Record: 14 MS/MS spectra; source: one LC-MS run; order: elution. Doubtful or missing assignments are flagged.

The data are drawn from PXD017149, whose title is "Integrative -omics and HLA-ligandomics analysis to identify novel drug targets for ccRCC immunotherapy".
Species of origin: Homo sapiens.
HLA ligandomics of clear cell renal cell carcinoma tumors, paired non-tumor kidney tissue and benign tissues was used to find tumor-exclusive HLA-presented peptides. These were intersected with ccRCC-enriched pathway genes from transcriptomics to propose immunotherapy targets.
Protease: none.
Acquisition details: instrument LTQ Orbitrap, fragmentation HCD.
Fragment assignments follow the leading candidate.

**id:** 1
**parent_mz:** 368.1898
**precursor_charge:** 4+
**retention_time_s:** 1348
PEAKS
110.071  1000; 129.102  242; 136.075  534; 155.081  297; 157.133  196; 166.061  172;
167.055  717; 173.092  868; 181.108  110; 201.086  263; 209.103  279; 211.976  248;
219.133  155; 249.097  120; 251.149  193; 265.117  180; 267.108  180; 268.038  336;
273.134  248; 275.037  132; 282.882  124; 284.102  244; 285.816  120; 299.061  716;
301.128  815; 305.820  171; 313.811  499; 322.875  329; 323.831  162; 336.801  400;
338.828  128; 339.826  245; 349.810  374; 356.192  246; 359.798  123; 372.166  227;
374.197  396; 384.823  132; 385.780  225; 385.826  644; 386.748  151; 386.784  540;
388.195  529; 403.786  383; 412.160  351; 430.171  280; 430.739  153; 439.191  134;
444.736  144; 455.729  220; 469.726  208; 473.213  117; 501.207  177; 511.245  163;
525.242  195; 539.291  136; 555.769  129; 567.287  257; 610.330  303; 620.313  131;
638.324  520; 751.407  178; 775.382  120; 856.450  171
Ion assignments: 110.07 (imm H); 136.08 (imm Y); 157.13 (a2); 219.13 (y2); 356.19 (y3); 856.45 (y8)
Candidates, best first:
1. LAEYHAKATEHLS (confidence 90%)
Modified residues: none
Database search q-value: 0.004

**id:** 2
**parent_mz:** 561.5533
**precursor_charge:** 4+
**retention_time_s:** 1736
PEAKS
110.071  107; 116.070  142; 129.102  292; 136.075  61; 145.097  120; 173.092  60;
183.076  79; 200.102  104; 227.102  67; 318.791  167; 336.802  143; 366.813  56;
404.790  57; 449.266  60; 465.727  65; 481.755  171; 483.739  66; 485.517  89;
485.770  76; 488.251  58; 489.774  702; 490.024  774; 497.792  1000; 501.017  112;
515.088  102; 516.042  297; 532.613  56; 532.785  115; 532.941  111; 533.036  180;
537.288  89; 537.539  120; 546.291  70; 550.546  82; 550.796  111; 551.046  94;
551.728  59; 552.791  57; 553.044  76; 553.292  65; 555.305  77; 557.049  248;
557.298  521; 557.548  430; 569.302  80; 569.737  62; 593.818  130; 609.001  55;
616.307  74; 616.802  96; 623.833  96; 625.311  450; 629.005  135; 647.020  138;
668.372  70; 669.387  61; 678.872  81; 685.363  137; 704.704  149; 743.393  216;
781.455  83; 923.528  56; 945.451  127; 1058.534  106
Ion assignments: 110.07 (imm H); 116.07 (y1); 145.10 (a2); 173.09 (b2); 227.10 (y2-18); 488.25 (b12(3+)); 489.77 (y16(4+)); 490.02 (y16(4+) iso1); 497.79 (y9(2+)); 555.31 (y10(2+)); 557.05 (parent-18(4+)); 557.30 (parent-17(4+)); 557.55 (parent-17(4+) iso1); 569.30 (y5); 616.31 (b10-18(2+)); 616.80 (b10-17(2+)); 623.83 (y11(2+)); 625.31 (b10(2+)); 668.37 (y6); 781.46 (y7)
Candidates, best first:
1. TADHRFLRHDGRLVARPEP (confidence 90%)
Modified residues: none
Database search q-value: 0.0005

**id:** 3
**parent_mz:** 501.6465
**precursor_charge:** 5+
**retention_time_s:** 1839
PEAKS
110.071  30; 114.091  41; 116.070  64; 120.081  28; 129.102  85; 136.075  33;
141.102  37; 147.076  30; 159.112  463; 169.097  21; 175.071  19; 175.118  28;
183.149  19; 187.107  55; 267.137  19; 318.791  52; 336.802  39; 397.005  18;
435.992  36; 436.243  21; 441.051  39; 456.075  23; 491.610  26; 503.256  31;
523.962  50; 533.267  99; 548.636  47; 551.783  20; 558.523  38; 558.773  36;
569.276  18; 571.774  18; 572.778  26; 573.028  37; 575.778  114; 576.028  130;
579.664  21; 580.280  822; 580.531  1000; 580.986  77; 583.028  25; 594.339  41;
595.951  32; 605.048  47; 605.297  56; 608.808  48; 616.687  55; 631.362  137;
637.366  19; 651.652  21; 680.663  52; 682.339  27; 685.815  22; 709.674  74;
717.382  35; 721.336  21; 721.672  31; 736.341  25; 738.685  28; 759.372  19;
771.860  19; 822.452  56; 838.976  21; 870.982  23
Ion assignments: 120.08 (imm F); 136.08 (imm Y); 159.11 (a2); 169.10 (b2-18); 175.12 (y1); 187.11 (b2); 267.14 (y5(2+)); 503.26 (y10(2+)); 533.27 (y5); 551.78 (y11(2+)); 571.77 (y12-17(2+)); 608.81 (y13(2+)); 682.34 (y14(2+)); 759.37 (y7-17)
Candidates, best first:
1. SVSSSSYRRMFGGPGTASRPSSSR (confidence 90%)
Modified residues: none
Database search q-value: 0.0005

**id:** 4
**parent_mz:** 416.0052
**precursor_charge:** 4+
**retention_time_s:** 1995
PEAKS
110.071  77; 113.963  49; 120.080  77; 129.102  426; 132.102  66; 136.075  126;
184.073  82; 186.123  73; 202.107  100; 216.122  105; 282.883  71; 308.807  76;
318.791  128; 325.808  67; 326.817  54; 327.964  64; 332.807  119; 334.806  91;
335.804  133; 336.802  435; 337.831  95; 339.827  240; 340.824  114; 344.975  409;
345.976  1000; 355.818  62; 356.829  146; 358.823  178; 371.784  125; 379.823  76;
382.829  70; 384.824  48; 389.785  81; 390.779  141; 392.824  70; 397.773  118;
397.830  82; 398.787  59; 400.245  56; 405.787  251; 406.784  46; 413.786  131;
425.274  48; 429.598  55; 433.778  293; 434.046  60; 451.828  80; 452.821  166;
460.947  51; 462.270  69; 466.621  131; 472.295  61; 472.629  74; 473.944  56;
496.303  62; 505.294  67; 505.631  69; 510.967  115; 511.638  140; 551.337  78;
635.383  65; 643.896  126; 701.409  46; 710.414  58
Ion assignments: 132.10 (y1); 136.08 (imm Y); 429.60 (b10(3+)); 472.30 (b11(3+)); 472.63 (b11(3+) iso1); 511.64 (y12(3+)); 551.34 (b8(2+)); 635.38 (b10-17(2+)); 643.90 (b10(2+))
Candidates, best first:
1. KVRVWRYLKGKDL (confidence 90%)
Modified residues: none
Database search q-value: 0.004

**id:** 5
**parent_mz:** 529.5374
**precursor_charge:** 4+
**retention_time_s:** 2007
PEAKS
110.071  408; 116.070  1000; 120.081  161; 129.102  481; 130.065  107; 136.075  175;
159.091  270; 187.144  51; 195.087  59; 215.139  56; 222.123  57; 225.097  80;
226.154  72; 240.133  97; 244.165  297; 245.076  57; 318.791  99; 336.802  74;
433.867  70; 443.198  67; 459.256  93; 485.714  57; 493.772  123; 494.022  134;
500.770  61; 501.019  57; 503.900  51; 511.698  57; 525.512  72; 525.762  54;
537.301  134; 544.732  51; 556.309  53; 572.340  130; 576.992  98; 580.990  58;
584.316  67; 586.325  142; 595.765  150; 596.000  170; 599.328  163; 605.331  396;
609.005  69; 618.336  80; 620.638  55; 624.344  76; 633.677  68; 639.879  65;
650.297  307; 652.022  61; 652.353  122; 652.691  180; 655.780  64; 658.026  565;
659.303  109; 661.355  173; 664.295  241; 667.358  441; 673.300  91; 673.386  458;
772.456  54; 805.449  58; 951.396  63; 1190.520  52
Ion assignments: 110.07 (imm H); 116.07 (y1); 120.08 (imm F); 159.09 (imm W); 225.10 (b2); 537.30 (b13(3+)); 586.33 (b14(3+)); 605.33 (b15(3+)); 639.88 (b10(2+)); 667.36 (b16(3+)); 805.45 (b13(2+))
Candidates, best first:
1. SHSRWLRKVKHGHFGWP (confidence 90%)
Modified residues: none
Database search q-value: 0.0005
Likely co-fragmented peptide: EKDEYACRVNHVTLSQPK/4 at m/z 530.02, with 244.17 (y2); 459.26 (y4); 572.34 (y5); 673.39 (y6); 772.46 (y7)

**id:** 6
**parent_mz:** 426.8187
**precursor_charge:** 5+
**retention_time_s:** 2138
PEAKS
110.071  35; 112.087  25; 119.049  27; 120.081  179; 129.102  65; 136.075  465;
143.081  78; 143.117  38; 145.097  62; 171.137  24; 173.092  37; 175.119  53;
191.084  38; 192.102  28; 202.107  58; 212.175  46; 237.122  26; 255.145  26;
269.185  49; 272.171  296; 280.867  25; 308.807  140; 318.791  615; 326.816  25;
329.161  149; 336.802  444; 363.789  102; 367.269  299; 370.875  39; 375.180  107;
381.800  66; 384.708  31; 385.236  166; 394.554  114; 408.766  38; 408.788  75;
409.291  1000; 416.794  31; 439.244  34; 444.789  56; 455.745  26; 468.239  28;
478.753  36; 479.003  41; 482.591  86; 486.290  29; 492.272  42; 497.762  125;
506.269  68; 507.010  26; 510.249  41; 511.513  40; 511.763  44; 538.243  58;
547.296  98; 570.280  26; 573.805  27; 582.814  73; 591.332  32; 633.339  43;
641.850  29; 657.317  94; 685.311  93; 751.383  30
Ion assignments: 112.09 (imm R-17); 120.08 (imm F); 136.08 (imm Y); 175.12 (y1); 191.08 (a2); 255.15 (y2-17); 272.17 (y2); 370.88 (y10(3+)); 375.18 (b3); 384.71 (y7(2+)); 482.59 (y13(3+)); 497.76 (y9-17(2+)); 506.27 (y9(2+)); 510.25 (a4); 538.24 (b4); 547.30 (y10-17(2+)); 657.32 (a5); 685.31 (b5); 751.38 (y7-17)
Candidates, best first:
1. SMRYFFTSVSRPGRGEPR (confidence 90%)
Modified residues: none
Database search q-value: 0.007

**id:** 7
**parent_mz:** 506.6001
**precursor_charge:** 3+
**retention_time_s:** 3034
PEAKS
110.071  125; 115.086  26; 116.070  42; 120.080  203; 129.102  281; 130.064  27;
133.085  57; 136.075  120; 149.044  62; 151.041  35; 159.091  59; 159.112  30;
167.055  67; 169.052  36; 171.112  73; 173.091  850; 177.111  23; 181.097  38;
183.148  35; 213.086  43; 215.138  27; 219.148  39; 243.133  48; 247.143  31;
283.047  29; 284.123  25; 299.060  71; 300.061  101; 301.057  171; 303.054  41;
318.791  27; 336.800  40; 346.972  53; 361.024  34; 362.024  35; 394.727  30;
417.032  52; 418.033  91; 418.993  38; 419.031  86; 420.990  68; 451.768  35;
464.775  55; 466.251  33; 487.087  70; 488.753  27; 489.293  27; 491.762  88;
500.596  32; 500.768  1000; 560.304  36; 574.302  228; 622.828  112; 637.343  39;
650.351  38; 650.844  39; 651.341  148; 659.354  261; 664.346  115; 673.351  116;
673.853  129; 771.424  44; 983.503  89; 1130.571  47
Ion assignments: 120.08 (imm F); 173.09 (y2); 213.09 (internal-PD); 394.73 (b6(2+)); 491.76 (b8-18(2+)); 500.60 (parent-18(3+)); 500.77 (b8(2+)); 574.30 (b9(2+)); 622.83 (b10(2+)); 664.35 (b11-18(2+)); 673.35 (b11(2+)); 673.85 (b11(2+) iso1); 771.42 (b6-17); 983.50 (b8-17); 1130.57 (b9-17)
Candidates, best first:
1. QRIRSFPDFPTPG (confidence 90%)
Modified residues: none
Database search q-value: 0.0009

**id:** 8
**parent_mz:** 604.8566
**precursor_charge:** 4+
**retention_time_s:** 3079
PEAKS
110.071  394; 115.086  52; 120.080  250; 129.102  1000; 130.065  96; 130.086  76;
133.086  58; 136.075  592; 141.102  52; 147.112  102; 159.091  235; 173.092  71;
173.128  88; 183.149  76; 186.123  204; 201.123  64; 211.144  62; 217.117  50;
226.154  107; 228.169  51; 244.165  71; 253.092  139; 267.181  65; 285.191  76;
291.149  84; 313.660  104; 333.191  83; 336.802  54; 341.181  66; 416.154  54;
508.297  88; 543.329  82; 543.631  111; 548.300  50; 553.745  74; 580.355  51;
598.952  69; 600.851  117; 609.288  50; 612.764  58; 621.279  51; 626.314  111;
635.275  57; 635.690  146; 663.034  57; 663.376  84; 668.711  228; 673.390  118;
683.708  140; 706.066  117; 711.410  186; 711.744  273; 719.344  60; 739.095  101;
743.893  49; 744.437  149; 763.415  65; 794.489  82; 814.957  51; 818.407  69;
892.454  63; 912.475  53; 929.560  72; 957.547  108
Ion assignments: 110.07 (imm H); 211.14 (y2-18); 673.39 (y12(2+)); 929.56 (y17(2+))
Candidates, best first:
1. KHHRLSVNVTALTHRPNILIP (confidence 60%)
Likely co-fragmented peptide: QGRFHMYEGYPLWK/3 at m/z 604.63, with 147.11 (y1); 333.19 (y2); 543.33 (y4); 626.31 (b5); 763.42 (y6); 892.45 (y7)

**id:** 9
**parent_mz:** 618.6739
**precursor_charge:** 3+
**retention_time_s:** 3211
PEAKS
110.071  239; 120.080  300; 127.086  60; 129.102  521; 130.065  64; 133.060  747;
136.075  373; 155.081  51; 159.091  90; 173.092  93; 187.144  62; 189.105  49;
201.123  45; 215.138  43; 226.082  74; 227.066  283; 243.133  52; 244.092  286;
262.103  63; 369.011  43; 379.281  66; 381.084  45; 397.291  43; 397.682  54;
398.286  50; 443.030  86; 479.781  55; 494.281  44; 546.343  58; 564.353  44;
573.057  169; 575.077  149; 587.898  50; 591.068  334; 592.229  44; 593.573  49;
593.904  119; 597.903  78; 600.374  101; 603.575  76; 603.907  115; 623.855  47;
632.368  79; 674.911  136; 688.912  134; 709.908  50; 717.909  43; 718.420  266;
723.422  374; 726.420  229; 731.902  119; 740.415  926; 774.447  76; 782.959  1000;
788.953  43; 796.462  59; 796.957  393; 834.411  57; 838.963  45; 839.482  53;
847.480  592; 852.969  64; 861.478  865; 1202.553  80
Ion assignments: 120.08 (imm F); 133.06 (y1); 136.08 (imm Y); 201.12 (internal-SL); 215.14 (internal-IE-28); 243.13 (internal-IE); 244.09 (y2-18); 262.10 (y2); 398.29 (b3); 623.86 (b10-17(2+)); 632.37 (b10(2+)); 688.91 (b11(2+)); 731.90 (b12-17(2+)); 740.42 (b12(2+)); 796.96 (b13(2+)); 852.97 (b14-17(2+)); 861.48 (b14(2+))
Candidates, best first:
1. KLRVFVYRNSLCIEN (confidence 90%)
Modified residues: none
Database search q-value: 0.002

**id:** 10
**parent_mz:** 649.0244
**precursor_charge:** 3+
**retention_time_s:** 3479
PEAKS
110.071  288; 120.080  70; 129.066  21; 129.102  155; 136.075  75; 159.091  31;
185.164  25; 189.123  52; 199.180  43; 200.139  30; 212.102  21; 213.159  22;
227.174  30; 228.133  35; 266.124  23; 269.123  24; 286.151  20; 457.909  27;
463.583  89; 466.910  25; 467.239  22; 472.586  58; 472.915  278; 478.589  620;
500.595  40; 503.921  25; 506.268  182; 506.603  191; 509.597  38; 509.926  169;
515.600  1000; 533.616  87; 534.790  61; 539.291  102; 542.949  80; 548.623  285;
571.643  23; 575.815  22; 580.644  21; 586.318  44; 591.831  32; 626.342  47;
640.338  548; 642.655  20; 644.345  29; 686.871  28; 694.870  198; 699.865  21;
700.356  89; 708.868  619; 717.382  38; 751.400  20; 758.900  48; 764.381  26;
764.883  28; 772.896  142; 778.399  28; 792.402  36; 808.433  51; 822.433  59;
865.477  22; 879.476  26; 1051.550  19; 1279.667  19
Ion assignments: 110.07 (imm H); 159.09 (imm W); 189.12 (y2); 269.12 (b2-17); 286.15 (b2); 534.79 (b8(2+)); 640.34 (b10(2+)); 699.87 (b11-18(2+)); 700.36 (b11-17(2+)); 708.87 (b11(2+)); 764.38 (b12-17(2+)); 764.88 (b12-17(2+) iso1); 772.90 (b12(2+)); 822.43 (b13(2+)); 1051.55 (b8-17); 1279.67 (b10)
Candidates, best first:
1. ERPRLWVMPNHQVLLG (confidence 90%)
Modified residues: none
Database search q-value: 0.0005

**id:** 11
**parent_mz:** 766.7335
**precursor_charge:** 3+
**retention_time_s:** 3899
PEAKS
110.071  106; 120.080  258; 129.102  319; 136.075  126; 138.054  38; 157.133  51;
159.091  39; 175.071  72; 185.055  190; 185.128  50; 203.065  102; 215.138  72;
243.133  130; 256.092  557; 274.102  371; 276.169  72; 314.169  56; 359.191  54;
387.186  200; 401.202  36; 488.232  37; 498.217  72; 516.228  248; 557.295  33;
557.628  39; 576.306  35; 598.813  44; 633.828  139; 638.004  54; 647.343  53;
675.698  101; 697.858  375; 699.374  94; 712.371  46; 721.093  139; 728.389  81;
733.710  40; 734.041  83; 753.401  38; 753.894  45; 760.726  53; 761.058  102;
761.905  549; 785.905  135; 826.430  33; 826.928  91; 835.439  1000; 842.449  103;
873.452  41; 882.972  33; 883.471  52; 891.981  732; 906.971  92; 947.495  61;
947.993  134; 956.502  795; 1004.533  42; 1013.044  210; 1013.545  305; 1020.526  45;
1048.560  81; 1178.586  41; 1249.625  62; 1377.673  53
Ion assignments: 120.08 (imm F); 157.13 (internal-AL-28); 175.07 (a2); 185.06 (b2-18); 185.13 (internal-AL); 203.07 (b2); 215.14 (internal-LE-28); 243.13 (internal-LE); 256.09 (b3-18); 274.10 (b3); 276.17 (internal-FK); 314.17 (internal-ALE); 359.19 (a4); 387.19 (b4); 401.20 (internal-SALE); 488.23 (a5); 498.22 (b5-18); 516.23 (b5); 576.31 (y5); 633.83 (y12(2+)); 647.34 (y6); 675.70 (y18(3+)); 697.86 (y13(2+)); 699.37 (y19(3+)); 728.39 (y20(3+)); 760.73 (parent-18(3+)); 761.06 (parent-17(3+)); 761.91 (y14(2+)); 826.43 (b15(2+)); 826.93 (y15-17(2+)); 835.44 (y15(2+)); 873.45 (y8-17); 882.97 (y16-18(2+)); 883.47 (y16-17(2+)); 891.98 (y16(2+)); 947.50 (y17-18(2+)); 947.99 (y17-17(2+)); 956.50 (y17(2+)); 1004.53 (y18-17(2+)); 1013.04 (y18(2+)); 1013.55 (y18(2+) iso1); 1020.53 (y9-17); 1048.56 (y19(2+)); 1178.59 (y11-17); 1249.63 (y12-17); 1377.67 (y13-17)
Candidates, best first:
1. DSALEIFKQASAFSRASQRSV (confidence 99%)
Modified residues: none
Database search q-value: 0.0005

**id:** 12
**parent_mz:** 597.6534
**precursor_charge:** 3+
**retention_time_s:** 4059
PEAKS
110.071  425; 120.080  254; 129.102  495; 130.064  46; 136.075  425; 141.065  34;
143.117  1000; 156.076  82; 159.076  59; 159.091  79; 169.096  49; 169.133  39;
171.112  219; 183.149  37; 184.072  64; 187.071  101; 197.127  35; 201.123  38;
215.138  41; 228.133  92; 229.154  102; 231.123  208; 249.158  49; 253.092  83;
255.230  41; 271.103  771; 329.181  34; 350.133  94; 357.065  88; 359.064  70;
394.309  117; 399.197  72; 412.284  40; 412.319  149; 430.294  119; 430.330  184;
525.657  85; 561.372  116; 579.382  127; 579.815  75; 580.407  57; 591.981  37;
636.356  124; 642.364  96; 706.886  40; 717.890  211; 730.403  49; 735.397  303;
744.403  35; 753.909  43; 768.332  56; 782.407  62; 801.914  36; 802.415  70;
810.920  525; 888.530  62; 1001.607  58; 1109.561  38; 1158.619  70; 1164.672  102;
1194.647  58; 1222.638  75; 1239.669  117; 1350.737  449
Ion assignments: 110.07 (imm H); 120.08 (imm F); 136.08 (imm Y); 143.12 (a2); 159.08 (internal-GE-28); 171.11 (b2); 187.07 (internal-GE); 197.13 (internal-LT-18); 215.14 (internal-LT); 228.13 (b3); 253.09 (y2-18); 271.10 (y2); 350.13 (internal-GEY); 399.20 (y3); 579.82 (y9(2+)); 636.36 (y10(2+)); 717.89 (y11(2+)); 782.41 (y12(2+)); 801.91 (y13-18(2+)); 810.92 (y13(2+)); 1158.62 (y9)
Candidates, best first:
1. GLGEYLFERLTLKHD (confidence 99%)
Modified residues: none
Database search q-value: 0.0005

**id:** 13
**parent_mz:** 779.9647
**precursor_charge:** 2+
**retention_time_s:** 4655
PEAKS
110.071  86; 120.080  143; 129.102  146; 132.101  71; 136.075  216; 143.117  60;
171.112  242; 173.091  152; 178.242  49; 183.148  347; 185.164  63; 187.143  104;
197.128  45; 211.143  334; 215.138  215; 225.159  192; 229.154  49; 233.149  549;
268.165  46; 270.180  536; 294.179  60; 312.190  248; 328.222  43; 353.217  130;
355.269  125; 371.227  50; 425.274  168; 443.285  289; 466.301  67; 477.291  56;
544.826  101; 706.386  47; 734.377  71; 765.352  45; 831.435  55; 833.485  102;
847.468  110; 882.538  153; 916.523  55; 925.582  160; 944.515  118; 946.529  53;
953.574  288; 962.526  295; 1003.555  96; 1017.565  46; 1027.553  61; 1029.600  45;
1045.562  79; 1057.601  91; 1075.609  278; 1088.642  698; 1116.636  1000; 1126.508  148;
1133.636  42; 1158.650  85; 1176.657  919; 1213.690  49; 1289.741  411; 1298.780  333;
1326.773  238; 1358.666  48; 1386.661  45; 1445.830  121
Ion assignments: 132.10 (y1); 136.08 (imm Y); 143.12 (a2); 171.11 (b2); 183.15 (internal-PL-28); 211.14 (internal-PL); 215.14 (y2-18); 233.15 (y2); 270.18 (b3); 294.18 (internal-PLT-18); 312.19 (internal-PLT); 328.22 (y3-18); 371.23 (internal-GVIT); 425.27 (y4-18); 443.29 (y4); 466.30 (b5-18); 477.29 (b9(2+)); 833.49 (y7); 882.54 (b8); 925.58 (a9); 944.52 (y8-18); 953.57 (b9); 962.53 (y8); 1057.60 (y9-18); 1075.61 (y9); 1088.64 (a10); 1116.64 (b10); 1158.65 (y10-18); 1176.66 (y10); 1213.69 (b11); 1289.74 (y11); 1298.78 (a12); 1326.77 (b12); 1445.83 (y13)
Candidates, best first:
1. IGVITIERAYPLTL (confidence 99%)
Modified residues: none
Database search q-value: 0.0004

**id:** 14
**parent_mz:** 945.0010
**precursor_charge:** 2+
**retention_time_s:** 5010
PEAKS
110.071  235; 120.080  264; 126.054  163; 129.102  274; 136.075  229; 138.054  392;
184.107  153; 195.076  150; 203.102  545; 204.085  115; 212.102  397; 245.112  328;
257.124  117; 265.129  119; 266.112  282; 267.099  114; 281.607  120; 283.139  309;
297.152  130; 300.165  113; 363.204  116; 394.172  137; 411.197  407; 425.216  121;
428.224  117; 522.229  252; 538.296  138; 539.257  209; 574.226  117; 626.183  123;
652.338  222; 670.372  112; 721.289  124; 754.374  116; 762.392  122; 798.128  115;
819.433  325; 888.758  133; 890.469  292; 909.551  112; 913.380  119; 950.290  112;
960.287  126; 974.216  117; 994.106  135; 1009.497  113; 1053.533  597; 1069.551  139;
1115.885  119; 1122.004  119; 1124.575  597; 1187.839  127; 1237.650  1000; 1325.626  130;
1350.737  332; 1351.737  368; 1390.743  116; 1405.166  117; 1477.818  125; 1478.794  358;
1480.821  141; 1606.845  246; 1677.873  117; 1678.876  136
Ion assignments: 120.08 (imm F); 136.08 (imm Y); 184.11 (a2); 195.08 (b2-17); 212.10 (b2); 245.11 (y2); 257.12 (internal-QQ); 265.13 (b3-18); 266.11 (b3-17); 283.14 (b3); 297.15 (internal-PAQ); 394.17 (b4-17); 411.20 (b4); 522.23 (b5-17); 538.30 (internal-PAQQI); 539.26 (b5); 652.34 (b6); 819.43 (y7); 890.47 (y8); 1053.53 (y9); 1124.58 (y10); 1237.65 (y11); 1350.74 (y12); 1351.74 (y12 iso1); 1478.79 (y13); 1606.85 (y14)
Candidates, best first:
1. NPAQQILAYAGFRLTPE (confidence 99%)
Modified residues: none
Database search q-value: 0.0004